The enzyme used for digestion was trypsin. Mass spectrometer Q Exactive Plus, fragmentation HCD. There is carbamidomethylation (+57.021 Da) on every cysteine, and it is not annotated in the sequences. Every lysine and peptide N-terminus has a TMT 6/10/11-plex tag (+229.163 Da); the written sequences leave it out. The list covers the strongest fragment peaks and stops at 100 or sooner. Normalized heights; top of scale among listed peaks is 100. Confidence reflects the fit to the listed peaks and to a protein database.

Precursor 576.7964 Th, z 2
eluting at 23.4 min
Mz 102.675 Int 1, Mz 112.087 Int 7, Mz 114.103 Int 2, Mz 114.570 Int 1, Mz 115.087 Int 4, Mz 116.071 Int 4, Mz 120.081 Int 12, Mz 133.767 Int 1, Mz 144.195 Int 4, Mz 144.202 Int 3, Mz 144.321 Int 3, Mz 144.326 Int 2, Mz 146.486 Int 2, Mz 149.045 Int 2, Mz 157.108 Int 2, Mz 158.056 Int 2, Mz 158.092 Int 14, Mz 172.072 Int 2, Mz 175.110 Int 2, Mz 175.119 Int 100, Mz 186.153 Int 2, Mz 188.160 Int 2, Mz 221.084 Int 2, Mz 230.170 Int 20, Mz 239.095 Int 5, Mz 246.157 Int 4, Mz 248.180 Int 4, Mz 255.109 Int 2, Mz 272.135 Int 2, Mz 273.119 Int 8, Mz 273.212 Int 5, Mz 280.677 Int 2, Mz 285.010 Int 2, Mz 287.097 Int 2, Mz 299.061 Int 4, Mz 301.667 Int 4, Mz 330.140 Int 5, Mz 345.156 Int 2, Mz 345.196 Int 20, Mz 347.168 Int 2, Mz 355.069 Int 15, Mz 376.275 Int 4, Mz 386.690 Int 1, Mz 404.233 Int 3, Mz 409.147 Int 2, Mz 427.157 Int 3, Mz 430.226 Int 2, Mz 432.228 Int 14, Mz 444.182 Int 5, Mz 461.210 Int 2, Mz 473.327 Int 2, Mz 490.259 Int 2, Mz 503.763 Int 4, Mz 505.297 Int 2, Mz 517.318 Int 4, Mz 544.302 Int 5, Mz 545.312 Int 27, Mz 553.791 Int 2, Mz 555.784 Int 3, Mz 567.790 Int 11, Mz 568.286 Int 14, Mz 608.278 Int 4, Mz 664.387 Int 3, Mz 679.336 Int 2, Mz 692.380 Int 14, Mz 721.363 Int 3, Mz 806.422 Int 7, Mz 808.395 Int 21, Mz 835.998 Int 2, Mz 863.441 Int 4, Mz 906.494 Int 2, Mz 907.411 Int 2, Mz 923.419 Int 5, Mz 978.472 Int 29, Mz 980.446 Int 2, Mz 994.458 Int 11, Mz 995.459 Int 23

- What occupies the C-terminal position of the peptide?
  The residue is arginine (R).

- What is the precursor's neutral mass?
  1151.578 Da, where the mass equals 2 times (m/z − 1.00728).

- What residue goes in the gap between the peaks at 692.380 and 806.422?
  The residue matching the gap of 114.042 is asparagine (N), residue mass 114.043.

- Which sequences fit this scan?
    DSLFNGDR (high)

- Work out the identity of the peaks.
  {"175.119": "y(1)", "347.168": "y(3)", "461.210": "y(4)", "608.278": "y(5)", "721.363": "y(6)", "808.395": "y(7)", "345.196": "b(1)", "432.228": "b(2)", "545.312": "b(3)", "692.380": "b(4)", "806.422": "b(5)", "863.441": "b(6)", "978.472": "b(7)", "157.108": "y(1)-H2O", "158.092": "y(1)-NH3", "272.135": "y(2)-H2O", "273.119": "y(2)-NH3", "330.140": "y(3)-NH3", "444.182": "y(4)-NH3", "404.233": "a(2)", "517.318": "a(3)", "664.387": "a(4)", "567.790": "precursor-H2O²⁺", "568.286": "precursor-NH3²⁺", "172.072": "internal-NG", "287.097": "internal-NGD", "112.087": "imm R-NH3", "120.081": "imm F", "230.170": "intact tag"}

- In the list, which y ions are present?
  y1, y3, y4, y5, y6 and y7.

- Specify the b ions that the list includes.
  b1, b2, b3, b4, b5, b6 and b7.

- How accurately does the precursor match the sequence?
  That is an error of +0.7 ppm, since the calculated m/z is 576.7960.